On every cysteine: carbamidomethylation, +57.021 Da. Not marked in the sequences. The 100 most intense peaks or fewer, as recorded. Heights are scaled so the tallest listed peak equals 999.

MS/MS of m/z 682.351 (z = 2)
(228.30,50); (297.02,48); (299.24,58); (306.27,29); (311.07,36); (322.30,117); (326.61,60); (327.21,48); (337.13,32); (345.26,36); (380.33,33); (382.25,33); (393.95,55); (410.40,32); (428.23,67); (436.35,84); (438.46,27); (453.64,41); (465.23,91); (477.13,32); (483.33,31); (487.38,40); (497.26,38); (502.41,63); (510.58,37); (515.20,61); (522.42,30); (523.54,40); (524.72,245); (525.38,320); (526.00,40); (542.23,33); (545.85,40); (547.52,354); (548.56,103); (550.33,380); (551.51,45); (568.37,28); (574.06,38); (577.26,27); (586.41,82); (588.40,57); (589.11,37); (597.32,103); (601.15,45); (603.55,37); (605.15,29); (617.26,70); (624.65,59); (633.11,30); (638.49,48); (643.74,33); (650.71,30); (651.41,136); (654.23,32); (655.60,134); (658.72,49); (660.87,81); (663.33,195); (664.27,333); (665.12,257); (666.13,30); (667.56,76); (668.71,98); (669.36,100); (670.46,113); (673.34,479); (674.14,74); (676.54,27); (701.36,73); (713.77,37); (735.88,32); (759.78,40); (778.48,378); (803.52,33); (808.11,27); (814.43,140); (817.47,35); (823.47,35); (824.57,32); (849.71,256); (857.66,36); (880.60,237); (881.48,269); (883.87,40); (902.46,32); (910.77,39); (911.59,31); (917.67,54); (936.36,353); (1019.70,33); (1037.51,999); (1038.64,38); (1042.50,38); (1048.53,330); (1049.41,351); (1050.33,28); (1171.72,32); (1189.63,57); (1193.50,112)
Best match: AVGVTSADLNNFR
ID confidence: 99%
Chemical formula: C58H94N18O20; Matched intensity: 42%; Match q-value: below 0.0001; Measured neutral mass: 1362.687 Da; Order not fixed by the main ion series: A1-V2, G3-V4
Peak annotations:
  299.24 a(4)
  322.30 y(2)
  327.21 b(4)
  428.23 b(5)
  436.35 y(3)
  497.26 b(6)-H2O
  515.20 b(6)
  550.33 y(4)
  551.51 y(4) 13C
  568.37 b(7)-H2O
  586.41 b(7)
  597.32 y(11)++
  663.33 y(5)
  673.34 prec-H2O++
  701.36 b(8)
  778.48 y(6)
  814.43 b(9)
  849.71 y(7)
  936.36 y(8)
  1037.51 y(9)
  1038.64 y(9) 13C
  1042.50 b(11)
  1189.63 b(12)
  1193.50 y(11)

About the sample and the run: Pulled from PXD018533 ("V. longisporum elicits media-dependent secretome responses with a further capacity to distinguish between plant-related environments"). Organism(s): Verticillium longisporum. The study compares the secreted proteins (exoproteome) of the vascular plant pathogen Verticillium longisporum grown in different media, including non-plant media, pectin-rich simulated xylem medium and xylem sap extracted from Brassica napus. Pre-grown mycelium was shifted into each medium for four days, and supernatant proteins were analysed by gel-based label-free LC-MS/MS. Sample conditions: strain: Vl43; material: culture supernatant (exoproteome); medium: simulated xylem medium; time: 4 days in test medium after 4 days pre-culture. Protease: trypsin. MS2 spectra: CID, acquired on LTQ Orbitrap Velos. Fragments were measured at unit resolution, so match them within 0.5 m/z.